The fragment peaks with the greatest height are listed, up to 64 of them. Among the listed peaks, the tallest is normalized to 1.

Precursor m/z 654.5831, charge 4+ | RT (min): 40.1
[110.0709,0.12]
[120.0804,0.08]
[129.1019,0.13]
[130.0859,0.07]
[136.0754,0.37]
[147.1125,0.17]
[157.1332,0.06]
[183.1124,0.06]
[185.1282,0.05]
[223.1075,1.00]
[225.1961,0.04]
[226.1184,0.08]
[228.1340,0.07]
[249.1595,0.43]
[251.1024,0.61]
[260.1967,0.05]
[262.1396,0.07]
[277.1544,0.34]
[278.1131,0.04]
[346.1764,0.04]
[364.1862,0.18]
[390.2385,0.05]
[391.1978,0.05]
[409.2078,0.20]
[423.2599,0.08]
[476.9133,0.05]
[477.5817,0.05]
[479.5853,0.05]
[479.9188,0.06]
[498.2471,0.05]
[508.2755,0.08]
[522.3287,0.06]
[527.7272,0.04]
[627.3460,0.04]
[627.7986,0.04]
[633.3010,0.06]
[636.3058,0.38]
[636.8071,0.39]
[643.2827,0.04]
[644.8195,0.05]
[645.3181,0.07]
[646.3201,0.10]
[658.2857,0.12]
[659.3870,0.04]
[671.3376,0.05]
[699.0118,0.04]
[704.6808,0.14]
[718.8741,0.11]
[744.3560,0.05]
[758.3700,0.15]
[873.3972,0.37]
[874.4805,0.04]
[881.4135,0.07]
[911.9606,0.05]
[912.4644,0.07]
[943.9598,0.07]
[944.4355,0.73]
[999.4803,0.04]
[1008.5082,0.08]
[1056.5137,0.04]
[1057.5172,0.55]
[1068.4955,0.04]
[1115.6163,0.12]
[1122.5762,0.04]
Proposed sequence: IYLNPQGM[Oxidation]LDW[Oxidation]HGLASQHVYLK, 0.55 or IYLNPQGM[Oxidation]LDWH[Oxidation]GLASQHVYLK, 0.10
The site of the modification is ambiguous.
Measured neutral mass: 2614.303 Da
Peaks accounted for for the first candidate:
147.11 → y1
260.20 → y2
423.26 → y3
522.33 → y4
659.39 → y5
874.48 → y7
1115.62 → y10
943.96 → y16++
1056.51 → y18++
704.68 → y18+++
277.15 → b2
390.24 → b3
129.10 → y1-H2O
130.09 → y1-NH3
718.87 → y12-H2O++
911.96 → y16-CH4SO++
999.48 → y17-NH3++
249.16 → a2
391.20 → internal YLN
658.29 → internal PQGM[Oxidation]LD
110.07 → H immonium
136.08 → Y immonium
912.46 → y16-CH4SO++ M+1

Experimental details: Organism: Prevotella intermedia ATCC 25611 = DSM 20706. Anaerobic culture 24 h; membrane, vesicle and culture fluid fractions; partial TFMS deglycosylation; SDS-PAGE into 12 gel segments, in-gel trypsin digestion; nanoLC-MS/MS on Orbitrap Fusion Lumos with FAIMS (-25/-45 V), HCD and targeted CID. Proteolysis: trypsin. Spectra from Orbitrap Fusion Lumos.